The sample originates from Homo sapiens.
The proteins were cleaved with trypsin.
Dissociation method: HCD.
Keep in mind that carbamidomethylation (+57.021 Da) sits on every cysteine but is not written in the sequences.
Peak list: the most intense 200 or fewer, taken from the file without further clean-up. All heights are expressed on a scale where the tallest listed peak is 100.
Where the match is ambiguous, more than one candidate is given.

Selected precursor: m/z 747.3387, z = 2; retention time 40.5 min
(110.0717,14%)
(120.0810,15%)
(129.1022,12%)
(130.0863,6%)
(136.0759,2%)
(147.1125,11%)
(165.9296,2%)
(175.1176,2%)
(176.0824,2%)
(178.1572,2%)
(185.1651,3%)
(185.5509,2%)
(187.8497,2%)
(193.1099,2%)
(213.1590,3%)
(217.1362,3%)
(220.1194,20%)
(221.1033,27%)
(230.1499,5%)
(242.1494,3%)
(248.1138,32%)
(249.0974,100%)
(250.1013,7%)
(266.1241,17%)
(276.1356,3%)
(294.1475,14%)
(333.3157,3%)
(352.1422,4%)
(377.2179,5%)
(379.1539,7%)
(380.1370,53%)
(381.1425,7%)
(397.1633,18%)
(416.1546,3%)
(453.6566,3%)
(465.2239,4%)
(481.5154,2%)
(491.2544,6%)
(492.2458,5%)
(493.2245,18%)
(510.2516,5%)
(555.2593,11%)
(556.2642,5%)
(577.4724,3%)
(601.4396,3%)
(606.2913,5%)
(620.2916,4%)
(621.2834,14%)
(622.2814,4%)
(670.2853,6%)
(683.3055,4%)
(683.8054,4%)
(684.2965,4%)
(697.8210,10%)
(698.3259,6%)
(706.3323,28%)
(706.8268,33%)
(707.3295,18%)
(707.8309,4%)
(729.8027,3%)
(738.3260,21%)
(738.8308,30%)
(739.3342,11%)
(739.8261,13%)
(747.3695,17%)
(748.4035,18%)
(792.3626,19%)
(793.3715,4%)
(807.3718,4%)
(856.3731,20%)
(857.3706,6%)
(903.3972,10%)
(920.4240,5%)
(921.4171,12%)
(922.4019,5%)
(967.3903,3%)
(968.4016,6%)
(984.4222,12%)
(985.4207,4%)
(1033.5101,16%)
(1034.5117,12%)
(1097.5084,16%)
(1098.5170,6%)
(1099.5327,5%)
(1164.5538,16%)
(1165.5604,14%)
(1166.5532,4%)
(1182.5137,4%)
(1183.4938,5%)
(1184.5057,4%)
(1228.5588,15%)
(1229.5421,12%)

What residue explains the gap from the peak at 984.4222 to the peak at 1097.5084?
Spacing 113.0862 -> leucine or isoleucine (L/I), residue mass 113.0841.

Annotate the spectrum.
110.0717 (immonium H), 120.0810 (immonium F), 129.1022 (y1-H2O), 130.0863 (y1-NH3), 147.1125 (y1), 230.1499 (y2-CH4SO), 242.1494 (internal LQ), 248.1138 (b2-H2O), 249.0974 (b2-NH3), 250.1013 (b2-NH3 iso1), 266.1241 (b2), 276.1356 (y2-H2O), 294.1475 (y2), 377.2179 (y3-CH4SO), 379.1539 (b3-H2O), 380.1370 (b3-NH3), 381.1425 (b3-NH3 iso1), 397.1633 (b3), 416.1546 (internal WDN), 493.2245 (b4-NH3), 510.2516 (b4), 555.2593 (y4), 556.2642 (y4 iso1), 606.2913 (y5-CH4SO), 620.2916 (b5-H2O), 621.2834 (b5-NH3), 622.2814 (b5-NH3 iso1), 670.2853 (y5), 683.3055 (y10 2+), 683.8054 (y10 2+ iso1), 738.3260 (prec-H2O 2+), 738.8308 (prec-H2O 2+ iso1), 739.3342 (prec-H2O 2+ iso2), 792.3626 (y6-CH4SO), 793.3715 (y6-CH4SO iso1), 920.4240 (y7-CH4SO), 967.3903 (y7-NH3), 984.4222 (y7), 985.4207 (y7 iso1), 1033.5101 (y8-CH4SO), 1034.5117 (y8-CH4SO iso1), 1097.5084 (y8), 1098.5170 (y8 iso1), 1164.5538 (y9-CH4SO), 1165.5604 (y9-CH4SO iso1), 1182.5137 (b9-H2O), 1183.4938 (b9-NH3), 1184.5057 (b9-NH3 iso1)

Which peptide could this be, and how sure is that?
QHMLQWDNFM(ox)K, high

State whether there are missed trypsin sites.
There are none.

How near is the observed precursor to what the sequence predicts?
The error is +2.5 ppm relative to the theoretical m/z of 747.3368.

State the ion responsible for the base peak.
m/z 249.0974: b2-NH3, the first 2 residues (QH), charge 1+ after loss of ammonia.

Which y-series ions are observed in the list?
y1, y2, y4, y5, y7, y8 and y10.